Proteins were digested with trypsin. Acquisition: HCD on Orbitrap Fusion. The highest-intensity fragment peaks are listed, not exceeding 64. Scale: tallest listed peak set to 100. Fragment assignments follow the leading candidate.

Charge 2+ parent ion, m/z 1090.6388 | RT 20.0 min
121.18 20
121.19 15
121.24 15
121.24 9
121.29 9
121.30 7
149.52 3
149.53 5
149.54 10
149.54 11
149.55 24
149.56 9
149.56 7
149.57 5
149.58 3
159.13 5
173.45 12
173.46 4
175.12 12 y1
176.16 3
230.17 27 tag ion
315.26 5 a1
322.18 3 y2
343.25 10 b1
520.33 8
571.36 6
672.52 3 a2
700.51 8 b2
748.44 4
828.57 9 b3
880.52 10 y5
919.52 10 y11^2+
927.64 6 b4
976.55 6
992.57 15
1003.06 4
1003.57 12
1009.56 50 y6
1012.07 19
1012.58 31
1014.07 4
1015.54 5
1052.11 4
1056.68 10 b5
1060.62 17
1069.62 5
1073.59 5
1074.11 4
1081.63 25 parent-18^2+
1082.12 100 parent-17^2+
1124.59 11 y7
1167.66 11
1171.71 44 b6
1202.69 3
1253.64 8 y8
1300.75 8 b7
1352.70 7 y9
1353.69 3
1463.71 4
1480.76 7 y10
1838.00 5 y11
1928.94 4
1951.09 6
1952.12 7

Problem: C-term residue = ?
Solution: Residue: arginine (R).

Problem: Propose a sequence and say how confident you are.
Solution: (+229.16)-LK(+229.16)QVEDEK(+229.16)NSFR (confident)

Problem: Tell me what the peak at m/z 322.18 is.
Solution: m/z 322.18 is labelled y2, which refers to the last 2 residues (FR), charge 1+.

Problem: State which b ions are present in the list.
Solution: b1, b2, b3, b4, b5, b6 and b7.

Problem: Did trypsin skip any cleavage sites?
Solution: It contains 2, located after K2 and K8.

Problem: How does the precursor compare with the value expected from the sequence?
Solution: m/z (calc) = 1090.6358; error = +2.8 ppm.